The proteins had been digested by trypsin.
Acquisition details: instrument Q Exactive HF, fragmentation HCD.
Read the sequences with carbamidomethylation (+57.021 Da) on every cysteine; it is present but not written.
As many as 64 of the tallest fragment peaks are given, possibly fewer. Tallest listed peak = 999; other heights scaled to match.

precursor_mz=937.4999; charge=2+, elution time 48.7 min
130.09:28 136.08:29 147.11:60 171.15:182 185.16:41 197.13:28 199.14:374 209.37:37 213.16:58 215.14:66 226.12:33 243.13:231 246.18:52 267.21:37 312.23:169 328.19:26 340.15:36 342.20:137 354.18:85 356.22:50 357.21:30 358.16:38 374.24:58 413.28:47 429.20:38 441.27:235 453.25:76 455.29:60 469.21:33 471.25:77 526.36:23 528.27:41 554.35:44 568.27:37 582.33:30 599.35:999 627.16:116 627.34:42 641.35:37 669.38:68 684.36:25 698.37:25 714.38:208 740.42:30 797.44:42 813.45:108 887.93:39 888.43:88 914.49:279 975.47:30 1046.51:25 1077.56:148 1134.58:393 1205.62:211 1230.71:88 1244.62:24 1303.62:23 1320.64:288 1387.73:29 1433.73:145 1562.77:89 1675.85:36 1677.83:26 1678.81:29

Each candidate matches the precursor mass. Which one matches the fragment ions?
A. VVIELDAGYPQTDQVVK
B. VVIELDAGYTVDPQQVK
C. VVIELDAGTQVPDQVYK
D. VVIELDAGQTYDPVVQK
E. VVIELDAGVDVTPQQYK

Pick B, VVIELDAGYTVDPQQVK. The b and y ion matches total 17 for A, 21 for B, 15 for C, 16 for D and 15 for E.

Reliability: secure
Ion assignments: 599.35: y5, 1134.58: y10, 199.14: b2, 1320.64: y12, 914.49: y8, 441.27: b4, 243.13: int IE, 1205.62: y11, 714.38: y6, 171.15: a2, 312.23: b3, 1077.56: y9, 1433.73: y13, 342.20: int VIE, 813.45: y7, 1562.77: y14, 354.18: int PQQ, 471.25: int IELD, 453.25: int PQQV, 669.38: b6, 215.14: int IE-CO, 455.29: int VIEL, 147.11: y1, 213.16: int VI, 374.24: y3, 246.18: y2, 356.22: int IEL, 413.28: a4, 554.35: b5, 797.44: b8, 185.16: int VI-CO, 429.20: int ELDA, 358.16: int ELD, 340.15: int ELD-H2O, 1675.85: y15, 226.12: int PQ, 469.21: int DPQQ, 357.21: y3-NH3, 582.33: y5-NH3, 740.42: b7, 136.08: immonium Y, 130.09: y1-NH3, 526.36: a5, 1303.62: y12-NH3